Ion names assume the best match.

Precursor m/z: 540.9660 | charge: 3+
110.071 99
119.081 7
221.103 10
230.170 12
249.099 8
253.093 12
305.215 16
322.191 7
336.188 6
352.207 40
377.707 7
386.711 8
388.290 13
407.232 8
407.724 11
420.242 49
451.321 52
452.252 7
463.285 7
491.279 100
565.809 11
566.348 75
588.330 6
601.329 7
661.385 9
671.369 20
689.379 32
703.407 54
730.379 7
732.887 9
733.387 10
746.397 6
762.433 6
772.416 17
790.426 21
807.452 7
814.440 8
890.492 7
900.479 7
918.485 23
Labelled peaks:
y1 451.32
y2 566.35
y3 703.41
y3^2+ 352.21
y7^2+ 565.81
y8^2+ 601.33
b1 420.24
b2 491.28
b3 588.33
b4 689.38
b5 790.43
b6 918.49
y4-NH3 814.44
y4-H2O^2+ 407.23
y4-NH3^2+ 407.72
b4-H2O 671.37
b5-H2O 772.42
b6-H2O 900.48
a2 463.29
a4 661.39
a5 762.43
a6 890.49
HD internal 253.09
imm. H 110.07
tag ion 305.22
Ranked matches:
  [TMTpro]-DAPTTQHDK[TMTpro] [firm]
PTMs: a TMTpro tag on the N-terminus and a TMTpro tag on K9
Molecular formula: C57[13C]14H115N15[15N]4O23
Explained intensity: 85%
Organism: Homo sapiens
Precursor neutral mass: 1619.876 Da
Order not shown by the fragments: none

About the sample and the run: Sample species: Homo sapiens. The sample: material: cells. Proteolysis was carried out with trypsin. Precursor fragmentation: HCD.